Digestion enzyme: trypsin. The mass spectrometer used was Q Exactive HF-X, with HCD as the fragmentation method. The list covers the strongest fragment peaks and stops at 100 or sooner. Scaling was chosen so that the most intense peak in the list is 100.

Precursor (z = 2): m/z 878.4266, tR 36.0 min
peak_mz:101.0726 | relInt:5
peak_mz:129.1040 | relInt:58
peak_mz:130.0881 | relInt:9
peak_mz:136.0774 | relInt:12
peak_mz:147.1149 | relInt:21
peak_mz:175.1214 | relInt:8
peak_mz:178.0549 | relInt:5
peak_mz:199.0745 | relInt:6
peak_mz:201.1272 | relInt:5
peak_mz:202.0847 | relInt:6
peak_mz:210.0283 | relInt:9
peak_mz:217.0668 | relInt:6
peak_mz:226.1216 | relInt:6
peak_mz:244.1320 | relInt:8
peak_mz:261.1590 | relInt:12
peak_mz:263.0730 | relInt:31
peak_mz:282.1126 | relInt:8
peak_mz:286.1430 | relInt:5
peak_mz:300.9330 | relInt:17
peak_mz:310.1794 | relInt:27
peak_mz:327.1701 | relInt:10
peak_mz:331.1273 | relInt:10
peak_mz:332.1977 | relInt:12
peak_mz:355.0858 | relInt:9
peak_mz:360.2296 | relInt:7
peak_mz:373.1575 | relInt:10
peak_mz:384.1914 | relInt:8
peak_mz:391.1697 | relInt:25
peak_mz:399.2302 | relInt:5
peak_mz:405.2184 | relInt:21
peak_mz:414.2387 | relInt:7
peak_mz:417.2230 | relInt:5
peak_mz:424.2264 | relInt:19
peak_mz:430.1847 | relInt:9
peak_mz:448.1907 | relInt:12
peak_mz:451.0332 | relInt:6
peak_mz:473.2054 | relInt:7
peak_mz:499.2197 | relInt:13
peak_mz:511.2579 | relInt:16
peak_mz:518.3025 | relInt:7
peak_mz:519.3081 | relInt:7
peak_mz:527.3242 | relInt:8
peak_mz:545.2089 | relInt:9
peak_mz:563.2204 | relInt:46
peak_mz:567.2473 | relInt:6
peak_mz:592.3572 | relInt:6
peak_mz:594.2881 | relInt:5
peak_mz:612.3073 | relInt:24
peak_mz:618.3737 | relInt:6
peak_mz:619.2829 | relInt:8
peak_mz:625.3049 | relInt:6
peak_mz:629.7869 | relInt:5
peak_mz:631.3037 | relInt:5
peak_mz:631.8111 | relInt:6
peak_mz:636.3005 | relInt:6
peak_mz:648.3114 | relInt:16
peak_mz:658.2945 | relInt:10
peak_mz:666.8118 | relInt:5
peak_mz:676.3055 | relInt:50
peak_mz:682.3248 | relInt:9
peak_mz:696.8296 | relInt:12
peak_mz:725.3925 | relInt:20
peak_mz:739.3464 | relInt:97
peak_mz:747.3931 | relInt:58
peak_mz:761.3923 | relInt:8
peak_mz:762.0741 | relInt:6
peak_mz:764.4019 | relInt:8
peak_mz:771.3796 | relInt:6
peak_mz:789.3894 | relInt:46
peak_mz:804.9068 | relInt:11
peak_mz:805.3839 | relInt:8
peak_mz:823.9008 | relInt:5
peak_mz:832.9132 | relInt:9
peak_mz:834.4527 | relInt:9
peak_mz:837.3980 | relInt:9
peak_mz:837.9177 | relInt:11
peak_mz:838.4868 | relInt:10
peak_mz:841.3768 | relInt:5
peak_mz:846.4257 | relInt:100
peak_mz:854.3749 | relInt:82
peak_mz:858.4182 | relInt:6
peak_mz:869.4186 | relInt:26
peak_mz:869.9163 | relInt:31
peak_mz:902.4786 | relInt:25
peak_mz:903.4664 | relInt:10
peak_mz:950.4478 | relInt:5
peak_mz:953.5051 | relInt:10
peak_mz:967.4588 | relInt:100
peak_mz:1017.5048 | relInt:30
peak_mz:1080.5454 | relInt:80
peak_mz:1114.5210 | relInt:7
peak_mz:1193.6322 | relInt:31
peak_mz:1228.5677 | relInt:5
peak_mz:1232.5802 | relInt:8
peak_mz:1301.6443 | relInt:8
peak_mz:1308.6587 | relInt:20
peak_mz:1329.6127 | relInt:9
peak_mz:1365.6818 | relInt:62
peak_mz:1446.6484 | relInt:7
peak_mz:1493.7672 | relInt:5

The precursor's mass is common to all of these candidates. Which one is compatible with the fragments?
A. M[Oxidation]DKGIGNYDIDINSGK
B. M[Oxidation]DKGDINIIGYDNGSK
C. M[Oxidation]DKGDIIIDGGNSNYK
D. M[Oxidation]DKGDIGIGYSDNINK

(C)

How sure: 99%
Peaks accounted for: 147.1149 is y1 | 310.1794 is y2 | 424.2264 is y3 | 511.2579 is y4 | 625.3049 is y5 | 682.3248 is y6 | 739.3464 is y7 | 854.3749 is y8 | 967.4588 is y9 | 1080.5454 is y10 | 1193.6322 is y11 | 1308.6587 is y12 | 1365.6818 is y13 | 1493.7672 is y14 | 747.3931 is y14²⁺ | 804.9068 is y15²⁺ | 263.0730 is b2 | 391.1697 is b3 | 448.1907 is b4 | 563.2204 is b5 | 676.3055 is b6 | 789.3894 is b7 | 902.4786 is b8 | 1017.5048 is b9 | 666.8118 is b13²⁺ | 129.1040 is y1-H2O | 130.0881 is y1-NH3 | 199.0745 is b2-CH4SO | 327.1701 is b3-CH4SO | 373.1575 is b3-H2O | 384.1914 is b4-CH4SO | 430.1847 is b4-H2O | 499.2197 is b5-CH4SO | 545.2089 is b5-H2O | 612.3073 is b6-CH4SO | 658.2945 is b6-H2O | 725.3925 is b7-CH4SO | 771.3796 is b7-H2O | 953.5051 is b9-CH4SO | 1114.5210 is b11-NH3 | 1228.5677 is b12-NH3 | 648.3114 is a6 | 761.3923 is a7 | 846.4257 is parent-CH4SO²⁺ | 869.4186 is parent-H2O²⁺ | 869.9163 is parent-NH3²⁺ | 202.0847 is internal-NS | 244.1320 is internal-DK | 286.1430 is internal-GDI | 399.2302 is internal-GDII | 414.2387 is internal-KGDI | 136.0774 is imm. Y